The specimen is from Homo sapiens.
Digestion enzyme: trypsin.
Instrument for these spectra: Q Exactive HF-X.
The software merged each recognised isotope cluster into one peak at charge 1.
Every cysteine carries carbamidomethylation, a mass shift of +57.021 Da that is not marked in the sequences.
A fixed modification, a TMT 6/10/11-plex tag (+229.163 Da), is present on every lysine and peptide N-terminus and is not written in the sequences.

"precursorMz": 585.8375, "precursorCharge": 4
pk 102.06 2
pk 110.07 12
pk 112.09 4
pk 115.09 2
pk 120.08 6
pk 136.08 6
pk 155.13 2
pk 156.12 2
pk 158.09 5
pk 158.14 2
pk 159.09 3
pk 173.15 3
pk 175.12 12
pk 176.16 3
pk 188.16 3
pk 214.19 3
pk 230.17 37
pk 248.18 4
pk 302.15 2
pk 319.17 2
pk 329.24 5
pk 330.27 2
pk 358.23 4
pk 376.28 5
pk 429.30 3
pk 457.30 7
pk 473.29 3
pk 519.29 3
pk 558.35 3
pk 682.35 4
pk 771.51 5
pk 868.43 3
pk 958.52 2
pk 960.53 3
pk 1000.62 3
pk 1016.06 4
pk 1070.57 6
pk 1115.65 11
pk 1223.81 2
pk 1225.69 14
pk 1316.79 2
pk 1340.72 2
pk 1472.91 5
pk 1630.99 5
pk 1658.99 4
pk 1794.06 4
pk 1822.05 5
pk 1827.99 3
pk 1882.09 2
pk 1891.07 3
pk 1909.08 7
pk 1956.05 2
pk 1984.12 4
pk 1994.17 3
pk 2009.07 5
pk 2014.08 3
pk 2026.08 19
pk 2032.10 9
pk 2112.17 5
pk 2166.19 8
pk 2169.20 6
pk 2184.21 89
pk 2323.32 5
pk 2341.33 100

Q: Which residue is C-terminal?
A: The residue is arginine (R).

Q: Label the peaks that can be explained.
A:
- 175.12: y(1) +R
- 319.17: y(3) +SG
- 519.29: y(5) +SL
- 682.35: y(6) +Y
- 868.43: y(7) +W
- 1225.69: y(8) +K
- 1340.72: y(9) +D
- 358.23: b(1) +Q
- 1000.62: b(5)
- 1115.65: b(6) +D
- 1472.91: b(7) +K
- 1658.99: b(8) +W
- 1822.05: b(9) +Y
- 1909.08: b(10) +S
- 158.09: y(1)-NH3
- 302.15: y(3)-NH3
- 1891.07: b(10)-H2O
- 1630.99: a(8)
- 1794.06: a(9)
- 102.06: E immonium
- 112.09: R-NH3 immonium
- 136.08: Y immonium
- 159.09: W immonium
- 230.17: whole tag

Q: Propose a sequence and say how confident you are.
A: QGKVEDKWYSLSGR
Assignment confidence: confident, 99%

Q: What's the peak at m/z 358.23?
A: m/z 358.23, ion b(1), the first residue (Q), charge 1+.

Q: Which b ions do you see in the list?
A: b1, b5, b6, b7, b8, b9 and b10.

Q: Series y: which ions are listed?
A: y1, y3, y5, y6, y7, y8 and y9.

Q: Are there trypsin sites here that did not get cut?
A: 2 altogether: after K3 and K7.